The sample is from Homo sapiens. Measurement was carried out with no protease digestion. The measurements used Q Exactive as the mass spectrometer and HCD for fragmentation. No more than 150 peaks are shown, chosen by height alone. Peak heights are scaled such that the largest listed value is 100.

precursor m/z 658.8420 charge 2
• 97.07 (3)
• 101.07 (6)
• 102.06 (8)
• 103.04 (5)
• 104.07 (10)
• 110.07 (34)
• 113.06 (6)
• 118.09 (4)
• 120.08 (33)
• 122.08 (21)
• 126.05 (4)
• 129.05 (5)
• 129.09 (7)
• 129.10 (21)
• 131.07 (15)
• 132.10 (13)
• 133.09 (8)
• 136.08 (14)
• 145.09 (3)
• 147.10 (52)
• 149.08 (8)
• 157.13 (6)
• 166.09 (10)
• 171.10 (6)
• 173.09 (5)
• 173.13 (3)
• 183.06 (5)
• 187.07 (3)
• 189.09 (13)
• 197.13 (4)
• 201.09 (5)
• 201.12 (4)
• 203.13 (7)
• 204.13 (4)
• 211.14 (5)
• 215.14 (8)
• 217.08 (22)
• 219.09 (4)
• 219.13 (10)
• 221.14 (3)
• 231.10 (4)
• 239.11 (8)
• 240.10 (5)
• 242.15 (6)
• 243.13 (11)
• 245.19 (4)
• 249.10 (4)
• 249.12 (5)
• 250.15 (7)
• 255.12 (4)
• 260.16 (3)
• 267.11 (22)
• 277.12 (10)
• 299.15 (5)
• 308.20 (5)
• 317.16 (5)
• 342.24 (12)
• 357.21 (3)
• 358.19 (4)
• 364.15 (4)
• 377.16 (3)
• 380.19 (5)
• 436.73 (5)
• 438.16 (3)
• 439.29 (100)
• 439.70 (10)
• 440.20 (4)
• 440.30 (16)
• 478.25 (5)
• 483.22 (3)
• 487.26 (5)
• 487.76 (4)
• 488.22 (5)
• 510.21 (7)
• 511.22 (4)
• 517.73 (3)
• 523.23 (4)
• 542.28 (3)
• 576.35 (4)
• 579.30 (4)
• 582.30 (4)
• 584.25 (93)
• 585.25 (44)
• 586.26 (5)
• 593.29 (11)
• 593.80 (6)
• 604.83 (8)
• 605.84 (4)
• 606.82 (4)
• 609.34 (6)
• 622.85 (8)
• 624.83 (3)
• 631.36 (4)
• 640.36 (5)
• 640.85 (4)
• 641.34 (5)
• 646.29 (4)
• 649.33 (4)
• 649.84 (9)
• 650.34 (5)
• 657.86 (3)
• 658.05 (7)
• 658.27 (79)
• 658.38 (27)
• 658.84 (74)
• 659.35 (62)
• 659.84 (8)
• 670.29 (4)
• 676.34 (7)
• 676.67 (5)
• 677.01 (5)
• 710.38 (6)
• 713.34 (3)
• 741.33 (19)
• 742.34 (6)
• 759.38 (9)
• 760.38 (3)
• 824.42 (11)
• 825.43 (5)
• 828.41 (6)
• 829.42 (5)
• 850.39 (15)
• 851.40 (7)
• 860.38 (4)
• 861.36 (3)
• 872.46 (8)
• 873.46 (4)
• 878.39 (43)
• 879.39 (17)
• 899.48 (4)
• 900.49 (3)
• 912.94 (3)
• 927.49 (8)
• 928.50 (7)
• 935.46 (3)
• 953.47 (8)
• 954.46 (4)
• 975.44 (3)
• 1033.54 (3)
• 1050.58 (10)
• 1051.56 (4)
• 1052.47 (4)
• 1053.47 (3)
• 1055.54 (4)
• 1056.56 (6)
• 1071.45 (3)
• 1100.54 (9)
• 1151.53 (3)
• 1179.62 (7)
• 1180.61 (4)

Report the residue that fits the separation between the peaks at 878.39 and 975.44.
Observed 97.05, residue mass 97.05, matched to proline (P).

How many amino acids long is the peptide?
Its length is 11 residues.

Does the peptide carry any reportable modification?
No, nothing to report.

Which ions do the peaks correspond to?
132.10 = y1 +L; 245.19 = y2 +L; 342.24 = y3 +P; 439.29 = y4 +P; 576.35 = y5 +H; 1050.58 = y9; 1179.62 = y10 +E; 267.11 = b2 +HE; 523.23 = b4 +QQ; 670.29 = b5 +F; 741.33 = b6 +A; 878.39 = b7 +H; 439.70 = b7(2+); 975.44 = b8 +P; 488.22 = b8(2+); 593.29 = b10(2+) +PL; 1033.54 = y9-17; 249.10 = b2-18; 377.16 = b3-18; 860.38 = b7-18; 861.36 = b7-17; 239.11 = a2; 713.34 = a6; 850.39 = a7; 658.84 = precursor(2+); 308.20 = PPL internal; 101.07 = imm(Q); 102.06 = imm(E); 110.07 = imm(H); 120.08 = imm(F); 440.20 = b7(2+) isotope; 440.30 = y4 isotope; 593.80 = b10(2+) isotope; 659.35 = precursor(2+) isotope; 659.84 = precursor(2+) 2nd isotope; 742.34 = b6 isotope; 851.40 = a7 isotope; 879.39 = b7 isotope

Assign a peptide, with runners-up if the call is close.
HEQQFAHPPLL
Estimated confidence: 99%

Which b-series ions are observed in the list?
b2, b4, b5, b6, b7, b8 and b10.

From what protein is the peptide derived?
Suppressor of SWI4 1 homolog (PPAN, Q9NQ55), residues 131 to 141.

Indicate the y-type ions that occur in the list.
y1, y2, y3, y4, y5, y9 and y10.

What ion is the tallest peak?
m/z 439.29 is identified as y4, representing the last 4 residues (PPLL), charge 1+.